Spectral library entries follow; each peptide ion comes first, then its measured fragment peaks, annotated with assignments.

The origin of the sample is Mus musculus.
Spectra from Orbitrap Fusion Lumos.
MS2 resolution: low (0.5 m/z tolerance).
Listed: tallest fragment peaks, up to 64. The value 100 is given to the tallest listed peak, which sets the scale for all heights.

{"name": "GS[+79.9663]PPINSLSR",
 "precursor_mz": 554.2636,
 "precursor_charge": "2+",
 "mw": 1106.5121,
 "m_z": [196.07, 786.47, 136.07, 787.45, 224.09, 152.05, 442.46, 505.56, 358.17, 576.27, 147.11, 129.12, 689.41, 130.09, 278.13, 197.10, 394.03, 295.23, 359.15, 175.06, 437.25, 126.04, 167.04, 312.08, 618.17, 225.10, 462.10, 731.38, 183.13, 324.19, 185.11, 261.13, 137.04, 519.20, 578.25, 262.11, 348.06, 250.10, 769.46, 577.27, 195.10, 536.26, 579.23, 526.19, 201.10, 506.33, 330.06, 321.10, 226.10, 477.66, 463.39, 491.17, 375.23, 406.21, 213.07, 456.22, 520.16, 690.43, 732.48, 476.08, 168.04, 395.24, 199.10, 296.22],
 "I": [100, 95, 60, 49, 29, 24, 22, 22, 16, 15, 14, 13, 11, 11, 11, 11, 10, 10, 10, 9, 9, 9, 9, 9, 9, 8, 8, 8, 7, 7, 6, 6, 6, 6, 6, 6, 6, 5, 5, 5, 5, 5, 5, 5, 5, 5, 5, 5, 4, 4, 4, 4, 4, 4, 4, 4, 4, 4, 4, 4, 4, 4, 4, 4],
 "ion": ["", "y7", "", "y7 iso1", "b3-98", "", "y8^2+", "p-98^2+", "y3-17", "y5", "", "", "y6", "", "", "", "y7^2+", "", "", "y1", "", "", "", "", "", "", "", "", "", "", "", "", "", "", "", "", "", "", "y7-17", "y5 iso1", "", "", "", "", "", "", "", "b4-98", "", "", "", "", "y3", "", "", "", "", "y6 iso1", "", "", "", "", "", ""]}
Match probability: 0.99